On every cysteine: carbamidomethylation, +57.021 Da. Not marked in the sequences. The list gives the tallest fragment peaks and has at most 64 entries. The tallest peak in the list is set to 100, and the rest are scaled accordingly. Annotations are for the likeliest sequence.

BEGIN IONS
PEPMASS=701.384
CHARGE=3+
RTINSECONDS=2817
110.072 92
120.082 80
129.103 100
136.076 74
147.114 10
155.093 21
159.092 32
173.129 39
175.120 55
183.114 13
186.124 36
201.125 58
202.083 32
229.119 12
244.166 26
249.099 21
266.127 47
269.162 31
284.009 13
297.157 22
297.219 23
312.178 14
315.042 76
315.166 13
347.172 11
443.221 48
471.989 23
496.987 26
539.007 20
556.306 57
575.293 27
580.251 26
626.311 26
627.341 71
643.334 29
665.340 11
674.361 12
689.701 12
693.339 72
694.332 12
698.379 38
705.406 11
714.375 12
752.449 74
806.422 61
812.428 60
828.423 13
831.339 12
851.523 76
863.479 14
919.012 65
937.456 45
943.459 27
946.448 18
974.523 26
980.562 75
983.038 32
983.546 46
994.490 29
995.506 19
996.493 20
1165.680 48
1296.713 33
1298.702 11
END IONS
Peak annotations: [(175.120, "y1 +R"), (752.449, "y6"), (851.523, "y7 +V"), (980.562, "y8 +E"), (1165.680, "y10 +GK"), (1296.713, "y11 +M"), (705.406, "y12++ +L"), (919.012, "y16++"), (983.038, "y17++ +Q"), (266.127, "b2 +HQ"), (580.251, "b5 +AEN"), (693.339, "b6 +L"), (347.172, "b6++"), (806.422, "b7 +L"), (937.456, "b8 +M"), (994.490, "b9 +G"), (626.311, "b11++ +KE"), (974.523, "y17-NH3++"), (249.099, "b2-NH3"), (665.340, "a6"), (186.124, "int GK"), (201.125, "int EV-CO"), (229.119, "int EV"), (297.157, "int GKE-H2O"), (315.166, "int GKE"), (110.072, "imm(H)"), (120.082, "imm(F)"), (983.546, "y17++ isotope")]
Candidates:
1. HQAENLLMGKEVGFFIIR 99%
Molecular formula: C96H152N26O25S
Theoretical neutral mass: 2101.1143 Da
Backbone bonds with an ion: 11 of 17
Taxon: Homo sapiens
Precursor neutral mass: 2101.130 Da
Residues the ladder does not order: A3-N5, G13-I17

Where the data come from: Taxon: Homo sapiens. The digestion used trypsin. The spectra were recorded with HCD fragmentation.